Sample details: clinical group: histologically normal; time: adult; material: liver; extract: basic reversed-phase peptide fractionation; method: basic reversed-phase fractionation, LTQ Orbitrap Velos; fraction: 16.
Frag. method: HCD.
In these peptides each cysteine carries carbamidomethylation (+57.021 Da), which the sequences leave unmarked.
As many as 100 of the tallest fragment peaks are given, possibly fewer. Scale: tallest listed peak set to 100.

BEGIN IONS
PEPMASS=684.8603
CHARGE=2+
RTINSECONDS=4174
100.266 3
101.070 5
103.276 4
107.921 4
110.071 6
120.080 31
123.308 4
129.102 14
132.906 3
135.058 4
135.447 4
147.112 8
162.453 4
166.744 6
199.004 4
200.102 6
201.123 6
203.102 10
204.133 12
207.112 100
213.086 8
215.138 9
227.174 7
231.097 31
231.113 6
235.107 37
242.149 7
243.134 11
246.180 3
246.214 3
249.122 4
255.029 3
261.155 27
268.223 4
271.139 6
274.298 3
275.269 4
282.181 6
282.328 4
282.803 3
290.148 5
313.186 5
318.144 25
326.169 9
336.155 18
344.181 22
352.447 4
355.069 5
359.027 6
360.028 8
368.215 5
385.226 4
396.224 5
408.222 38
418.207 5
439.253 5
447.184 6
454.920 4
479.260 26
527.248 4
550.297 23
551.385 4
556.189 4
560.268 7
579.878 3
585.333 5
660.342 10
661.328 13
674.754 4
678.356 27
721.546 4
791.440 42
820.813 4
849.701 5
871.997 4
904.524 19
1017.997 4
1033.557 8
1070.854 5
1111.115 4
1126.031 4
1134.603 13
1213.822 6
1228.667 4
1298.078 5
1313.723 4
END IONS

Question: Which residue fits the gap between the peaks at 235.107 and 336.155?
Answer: The two peaks differ by 101.048; this matches threonine (T), residue mass 101.048.

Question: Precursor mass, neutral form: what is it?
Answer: 1367.706 Da; that is (m/z − 1.00728) times 2.

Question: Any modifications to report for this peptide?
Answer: None to report.

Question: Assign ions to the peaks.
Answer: 147.112 y1+ +K; 204.133 y2+ +G; 261.155 y3+ +G; 408.222 y4+ +F; 479.260 y5+ +A; 550.297 y6+ +A; 678.356 y7+ +Q; 791.440 y8+ +L; 396.224 y8++; 904.524 y9+ +L; 1033.557 y10+ +E; 1134.603 y11+ +T; 235.107 b2+ +SF; 336.155 b3+ +T; 129.102 y1-H2O+; 661.328 y7-NH3+; 318.144 b3-H2O+; 447.184 b4-H2O+; 560.268 b5-H2O+; 207.112 a2+; 200.102 int QA; 203.102 int TE-CO; 213.086 int TE-H2O; 215.138 int EL-CO; 227.174 int LL; 231.097 int TE; 231.113 int FT-H2O; 242.149 int LQ; 243.134 int EL; 249.122 int FT; 271.139 int QAA; 290.148 int AAF; 313.186 int LQA; 326.169 int TEL-H2O; 344.181 int TEL; 418.207 int QAAF; 101.070 imm(Q); 120.080 imm(F)

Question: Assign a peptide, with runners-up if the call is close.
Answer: SFTELLQAAFGGK
Confidence: 0.99

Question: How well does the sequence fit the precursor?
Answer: Against the calculated m/z of 684.8615, the error is -1.8 ppm.